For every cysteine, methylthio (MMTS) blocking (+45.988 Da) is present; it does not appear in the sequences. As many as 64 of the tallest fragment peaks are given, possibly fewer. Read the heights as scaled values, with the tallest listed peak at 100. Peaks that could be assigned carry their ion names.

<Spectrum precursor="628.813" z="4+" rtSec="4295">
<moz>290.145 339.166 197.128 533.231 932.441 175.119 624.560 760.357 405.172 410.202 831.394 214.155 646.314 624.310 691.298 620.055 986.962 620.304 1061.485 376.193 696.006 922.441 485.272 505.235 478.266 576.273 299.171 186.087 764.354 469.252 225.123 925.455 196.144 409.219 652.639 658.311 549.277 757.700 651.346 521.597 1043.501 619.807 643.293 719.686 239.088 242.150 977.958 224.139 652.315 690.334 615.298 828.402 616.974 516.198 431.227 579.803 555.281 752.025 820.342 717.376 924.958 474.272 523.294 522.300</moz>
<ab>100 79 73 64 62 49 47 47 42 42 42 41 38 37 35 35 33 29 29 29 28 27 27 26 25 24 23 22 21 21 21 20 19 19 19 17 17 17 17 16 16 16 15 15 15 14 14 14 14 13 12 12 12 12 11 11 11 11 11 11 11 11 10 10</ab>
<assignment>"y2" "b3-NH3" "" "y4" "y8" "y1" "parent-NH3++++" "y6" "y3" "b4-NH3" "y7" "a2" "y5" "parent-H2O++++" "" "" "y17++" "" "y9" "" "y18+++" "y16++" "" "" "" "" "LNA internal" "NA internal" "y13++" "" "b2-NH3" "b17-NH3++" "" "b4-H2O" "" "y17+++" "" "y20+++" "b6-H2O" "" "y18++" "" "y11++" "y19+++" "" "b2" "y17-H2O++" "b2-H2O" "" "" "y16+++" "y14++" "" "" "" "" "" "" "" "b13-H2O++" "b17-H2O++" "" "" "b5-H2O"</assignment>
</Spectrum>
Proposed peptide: QLNAIESTKIESHETANLQDDR
Confidence in the match: high
Modifications: none | Formula: C103H170N32O41 | Calculated mass: 2511.2201 Da

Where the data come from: The sample was taken from Homo sapiens. The sample: strain: HEK293T; material: cells (anti-FLAG immunoprecipitate); time: 48 h after transfection. Protease for the digest: trypsin. Spectra were acquired by HCD fragmentation; the instrument was Q Exactive.